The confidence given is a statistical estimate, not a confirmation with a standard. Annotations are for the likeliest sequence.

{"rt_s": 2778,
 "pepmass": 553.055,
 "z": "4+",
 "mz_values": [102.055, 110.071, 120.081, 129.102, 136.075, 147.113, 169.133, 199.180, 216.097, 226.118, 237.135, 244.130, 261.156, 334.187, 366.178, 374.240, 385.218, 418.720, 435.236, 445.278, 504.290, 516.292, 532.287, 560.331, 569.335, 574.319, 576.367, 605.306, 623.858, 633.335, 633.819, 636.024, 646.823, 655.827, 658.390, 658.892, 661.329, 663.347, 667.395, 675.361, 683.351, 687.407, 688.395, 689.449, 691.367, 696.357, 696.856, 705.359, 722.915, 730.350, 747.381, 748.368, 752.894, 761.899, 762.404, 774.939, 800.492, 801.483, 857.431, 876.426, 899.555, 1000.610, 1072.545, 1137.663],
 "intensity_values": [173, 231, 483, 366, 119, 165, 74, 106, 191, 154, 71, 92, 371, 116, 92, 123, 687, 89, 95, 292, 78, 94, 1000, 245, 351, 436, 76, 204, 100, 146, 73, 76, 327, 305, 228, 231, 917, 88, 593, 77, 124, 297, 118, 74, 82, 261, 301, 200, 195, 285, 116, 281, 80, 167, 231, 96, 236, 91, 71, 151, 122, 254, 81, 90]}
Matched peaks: 147.113 is y1; 261.156 is y2; 374.240 is y3; 445.278 is y4; 574.319 is y5; 687.407 is y6; 800.492 is y7; 899.555 is y8; 1000.610 is y9; 1137.663 is y10; 569.335 is y10²⁺; 667.395 is y12²⁺; 774.939 is y14²⁺; 385.218 is b3; 532.287 is b4; 661.329 is b5; 748.368 is b6; 876.426 is b7; 1072.545 is b9; 605.306 is b10²⁺; 655.827 is b11²⁺; 705.359 is b12²⁺; 761.899 is b13²⁺; 129.102 is y1-H2O; 244.130 is y2-NH3; 560.331 is y10-H2O²⁺; 658.390 is y12-H2O²⁺; 722.915 is y13-NH3²⁺; 730.350 is b6-H2O; 646.823 is b11-H2O²⁺; 696.357 is b12-H2O²⁺; 696.856 is b12-NH3²⁺; 752.894 is b13-H2O²⁺; 504.290 is a4; 633.335 is a5; 216.097 is internal SQ; 226.118 is internal QP; 237.135 is internal VH; 334.187 is internal PVH; 435.236 is internal PVHT; 102.055 is imm. E; 110.071 is imm. H; 120.081 is imm. F; 658.892 is y12-H2O²⁺+i; 762.404 is b13²⁺+i
Proposed peptides:
1. RLDFESQPVHTVILEALNK [0.99]
Calculated monoisotopic mass: 2208.1903 Da | Precursor neutral mass: 2208.191 Da | Order taken from the database: R1-D3, P8-V9

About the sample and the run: Sample details: run type: standard. Fragmentation | HCD. No biological sample was used; the peptides were synthesised.